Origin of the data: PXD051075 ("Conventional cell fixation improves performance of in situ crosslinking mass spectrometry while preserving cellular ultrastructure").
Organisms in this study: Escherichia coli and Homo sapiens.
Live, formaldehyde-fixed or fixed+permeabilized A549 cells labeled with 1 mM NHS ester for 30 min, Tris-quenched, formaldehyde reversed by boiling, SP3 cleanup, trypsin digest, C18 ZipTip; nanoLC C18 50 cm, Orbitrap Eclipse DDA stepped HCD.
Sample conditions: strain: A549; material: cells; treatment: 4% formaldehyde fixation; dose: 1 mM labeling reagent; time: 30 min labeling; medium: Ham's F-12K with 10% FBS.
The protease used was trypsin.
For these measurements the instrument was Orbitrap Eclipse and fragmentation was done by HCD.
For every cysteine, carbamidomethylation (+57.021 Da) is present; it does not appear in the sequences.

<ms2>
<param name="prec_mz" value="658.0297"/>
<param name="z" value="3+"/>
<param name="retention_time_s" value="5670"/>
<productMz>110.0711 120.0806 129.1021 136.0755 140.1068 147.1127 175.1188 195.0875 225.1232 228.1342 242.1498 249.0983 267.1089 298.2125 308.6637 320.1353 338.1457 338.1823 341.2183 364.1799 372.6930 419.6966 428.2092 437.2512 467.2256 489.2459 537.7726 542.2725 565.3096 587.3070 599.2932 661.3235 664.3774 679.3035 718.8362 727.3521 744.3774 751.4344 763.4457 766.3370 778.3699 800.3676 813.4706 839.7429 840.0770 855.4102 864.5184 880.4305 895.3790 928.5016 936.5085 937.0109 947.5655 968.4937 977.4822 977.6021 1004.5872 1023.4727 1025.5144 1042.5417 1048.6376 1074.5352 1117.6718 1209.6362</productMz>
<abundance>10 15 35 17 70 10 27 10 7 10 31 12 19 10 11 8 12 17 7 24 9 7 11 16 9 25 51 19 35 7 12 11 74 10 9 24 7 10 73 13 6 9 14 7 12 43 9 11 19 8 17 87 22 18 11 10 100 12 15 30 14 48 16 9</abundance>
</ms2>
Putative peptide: GHYK[+56.0262]GQQIGK[+56.0262]VVQVYR (confidence 90%)
Modified residues: propionylation on K4 and propionylation on K10 | Elemental formula: C90H142N26O24 | Calculated mass: 1971.0690 Da | Explained intensity: 48% | Cleavages seen: 13 of 15 | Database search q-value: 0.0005 | Precursor neutral mass: 1971.067 Da
Fragment assignments:
  175.1188 y1+
  338.1823 y2+
  437.2512 y3+
  565.3096 y4+
  664.3774 y5+
  763.4457 y6+
  947.5655 y7+
  1004.5872 y8+
  1117.6718 y9+
  195.0875 b2+
  542.2725 b4+
  599.2932 b5+
  727.3521 b6+
  364.1799 b6++
  855.4102 b7+
  428.2092 b7++
  968.4937 b8+
  1025.5144 b9+
  1209.6362 b10+
  419.6966 b7-NH3++
  228.1342 int. VQ
  242.1498 int. K[+56.0262]G
  341.2183 int. GK[+56.0262]V
  110.0711 Imm-H
  136.0755 Imm-Y